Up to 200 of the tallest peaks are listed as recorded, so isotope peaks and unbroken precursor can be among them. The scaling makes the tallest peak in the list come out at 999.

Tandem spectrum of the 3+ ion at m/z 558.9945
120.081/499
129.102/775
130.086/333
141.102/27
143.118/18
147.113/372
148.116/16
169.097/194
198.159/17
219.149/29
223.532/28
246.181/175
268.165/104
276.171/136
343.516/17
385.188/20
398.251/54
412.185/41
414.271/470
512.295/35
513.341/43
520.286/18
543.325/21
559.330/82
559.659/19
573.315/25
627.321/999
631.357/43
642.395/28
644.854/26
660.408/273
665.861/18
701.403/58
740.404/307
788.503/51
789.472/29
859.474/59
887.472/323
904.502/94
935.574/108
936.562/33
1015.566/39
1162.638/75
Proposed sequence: RAVANDIFKFVPAVK
Match confidence: 99%
PTMs: none
Formula: C79H127N21O19
Mass error: -0.0 ppm
Explained intensity: 90%
Bonds covered: 10 of 14
Taxon: Nitrososphaera viennensis
Measured neutral mass: 1673.962 Da
Peak labels:
mz,ion
120.08,imm. F
129.10,y1-H2O
130.09,y1-NH3
141.10,PA-CO internal
147.11,y1
148.12,y1 isotope
169.10,PA internal
246.18,y2
268.17,VPA internal
276.17,FK internal
398.25,b4
414.27,y4
512.30,b5
513.34,y5
573.32,b10-NH3^2
627.32,b6
631.36,b11^2
660.41,y6
740.40,b7
788.50,y7
859.47,a8
887.47,b8
935.57,y8
1015.57,b9
1162.64,b10

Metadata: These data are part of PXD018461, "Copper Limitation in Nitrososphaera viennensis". The sample was obtained from Nitrososphaera viennensis EN76. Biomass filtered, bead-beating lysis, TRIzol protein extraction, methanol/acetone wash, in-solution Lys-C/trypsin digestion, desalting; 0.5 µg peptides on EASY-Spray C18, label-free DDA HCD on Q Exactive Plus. Conditions of this sample: strain: EN76; material: cells; treatment: copper limitation (TETA chelator); time: 13 days; extract: TRIzol protein extract. Digest: trypsin. The peptides were measured on Q Exactive Plus. Charge deconvolution was applied to those fragments whose charge was readable.